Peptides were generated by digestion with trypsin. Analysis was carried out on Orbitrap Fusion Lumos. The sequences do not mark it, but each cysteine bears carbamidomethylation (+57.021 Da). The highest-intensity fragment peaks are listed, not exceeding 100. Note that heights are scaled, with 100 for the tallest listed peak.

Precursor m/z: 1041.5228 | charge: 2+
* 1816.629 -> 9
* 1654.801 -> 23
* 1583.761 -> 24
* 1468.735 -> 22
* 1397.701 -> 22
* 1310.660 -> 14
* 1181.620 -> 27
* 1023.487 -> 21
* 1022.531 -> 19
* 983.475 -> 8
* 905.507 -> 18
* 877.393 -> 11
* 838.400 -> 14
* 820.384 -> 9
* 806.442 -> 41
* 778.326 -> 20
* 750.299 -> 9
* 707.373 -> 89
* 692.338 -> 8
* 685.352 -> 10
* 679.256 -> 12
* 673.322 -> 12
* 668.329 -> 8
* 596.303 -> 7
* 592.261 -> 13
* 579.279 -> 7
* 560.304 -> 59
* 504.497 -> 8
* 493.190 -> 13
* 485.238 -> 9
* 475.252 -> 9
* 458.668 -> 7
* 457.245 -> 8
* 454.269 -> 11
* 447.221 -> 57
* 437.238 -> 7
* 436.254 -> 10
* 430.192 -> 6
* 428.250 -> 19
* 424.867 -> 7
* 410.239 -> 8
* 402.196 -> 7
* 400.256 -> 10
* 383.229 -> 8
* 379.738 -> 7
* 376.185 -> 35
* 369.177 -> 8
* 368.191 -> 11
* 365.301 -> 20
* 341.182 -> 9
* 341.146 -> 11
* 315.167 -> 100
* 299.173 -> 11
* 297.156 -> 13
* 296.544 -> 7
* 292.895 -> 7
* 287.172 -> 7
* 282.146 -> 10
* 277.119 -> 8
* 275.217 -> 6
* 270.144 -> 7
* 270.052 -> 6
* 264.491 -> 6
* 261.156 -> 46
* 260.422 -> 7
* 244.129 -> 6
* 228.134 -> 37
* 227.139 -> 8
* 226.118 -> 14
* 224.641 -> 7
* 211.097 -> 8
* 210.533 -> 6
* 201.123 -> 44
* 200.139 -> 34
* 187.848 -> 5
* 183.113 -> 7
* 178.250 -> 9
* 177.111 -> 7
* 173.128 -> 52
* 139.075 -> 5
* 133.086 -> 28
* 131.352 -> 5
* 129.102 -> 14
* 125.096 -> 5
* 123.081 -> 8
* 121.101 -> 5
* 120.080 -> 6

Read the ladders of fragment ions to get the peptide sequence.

Converting the precursor at m/z 1041.5228 (2+) to neutral mass gives 2081.031 Da.

y series, read from the C-terminus, beginning at water plus a proton (19.018):
y2 261.156: +242.138 = a gap (could be E + L/I, or K + N, in either order)
y3 376.185: +115.029 = D
y4 447.221: +71.036 = A
y5 560.304: +113.083 = L/I
y6 707.373: +147.069 = F
y7 806.442: +99.069 = V
y8 905.507: +99.065 = V
y10 1181.620: +276.113 = a gap (could be E + F, in either order)
y11 1310.660: +129.040 = E
y12 1397.701: +87.041 = S
y13 1468.735: +71.034 = A
y14 1583.761: +115.026 = D
y15 1654.801: +71.040 = A
From the last y ion to the intact peptide (MH+): 427.24 = an unassigned stretch

The b ions, taken from the N-terminus, build up from a proton (1.007):
b2 201.123: +200.116 = a gap (could be L/I + S, or T + V, in either order)
b3 315.167: +114.044 = N
b4 428.250: +113.083 = L/I
b(n) 685.352: +257.102 = a gap (could be A + W, or C(+57.02) + P, or E + Q, in either order)

Sequence with mass gaps: {200.116}NLADASE{276.113}VVFLAD{242.138}. Leu and Ile weigh the same, so both are written L.

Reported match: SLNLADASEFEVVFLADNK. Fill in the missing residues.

200.116 Da is SL, whose residues add up to 200.116.
276.113 Da is FE, whose residues add up to 276.111.
242.138 Da is NK, whose residues add up to 242.138.
The peptide's calculated mass is 2081.032 Da.

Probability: 0.99
Identified fragments: y2 261.16; y3 376.19; y4 447.22; y5 560.30; y6 707.37; y7 806.44; y8 905.51; y10 1181.62; y11 1310.66; y12 1397.70; y13 1468.74; y14 1583.76; y15 1654.80; b2 201.12; b3 315.17; b4 428.25; b7 685.35; y1-18 129.10; y2-17 244.13; y4-17 430.19; b2-18 183.11; b3-18 297.16; b4-18 410.24; b6-18 596.30; b7-17 668.33; a2 173.13; a3 287.17; a4 400.26; internal LN-28 200.14; internal LN 228.13; internal EF 277.12; internal NLA 299.17; internal FEVV 475.25; internal SEFE 493.19; F immonium 120.08